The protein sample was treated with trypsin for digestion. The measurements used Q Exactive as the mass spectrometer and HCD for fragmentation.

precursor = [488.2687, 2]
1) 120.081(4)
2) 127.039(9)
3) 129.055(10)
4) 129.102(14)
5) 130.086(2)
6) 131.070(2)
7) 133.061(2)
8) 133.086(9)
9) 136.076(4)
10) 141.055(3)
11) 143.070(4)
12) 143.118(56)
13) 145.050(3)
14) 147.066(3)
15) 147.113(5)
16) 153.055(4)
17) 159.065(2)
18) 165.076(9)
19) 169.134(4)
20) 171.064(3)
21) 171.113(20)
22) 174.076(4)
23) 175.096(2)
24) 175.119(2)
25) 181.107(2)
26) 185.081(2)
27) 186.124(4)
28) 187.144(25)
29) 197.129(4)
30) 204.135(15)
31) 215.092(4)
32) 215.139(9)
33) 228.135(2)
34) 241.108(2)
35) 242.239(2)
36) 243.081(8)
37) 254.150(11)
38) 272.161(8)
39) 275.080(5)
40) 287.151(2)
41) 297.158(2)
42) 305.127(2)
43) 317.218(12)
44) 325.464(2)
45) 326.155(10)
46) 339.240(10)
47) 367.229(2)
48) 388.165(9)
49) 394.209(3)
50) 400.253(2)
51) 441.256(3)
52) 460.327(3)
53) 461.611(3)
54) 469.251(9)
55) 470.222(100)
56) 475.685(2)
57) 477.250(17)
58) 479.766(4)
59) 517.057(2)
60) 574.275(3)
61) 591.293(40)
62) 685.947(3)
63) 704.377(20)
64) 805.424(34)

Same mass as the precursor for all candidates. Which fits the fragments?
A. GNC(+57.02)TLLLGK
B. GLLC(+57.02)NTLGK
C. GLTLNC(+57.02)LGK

C. Matched b and y fragment ions: 3 for A, 5 for B and 9 for C.

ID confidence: secure
Peak assignments: y1-H2O = 129.10, y1-NH3 = 130.09, a2 = 143.12, y1 = 147.11, b2 = 171.11, y2-H2O = 186.12, int LT-CO = 187.14, int LT-H2O = 197.13, y2 = 204.14, int LT = 215.14, int LN = 228.14, b3-H2O = 254.15, b3 = 272.16, int NC(+57.02) = 275.08, y3 = 317.22, int LNC(+57.02) = 388.17, y7-H2O(2+) = 394.21, y4 = 477.25, y5 = 591.29, y6 = 704.38, y7 = 805.42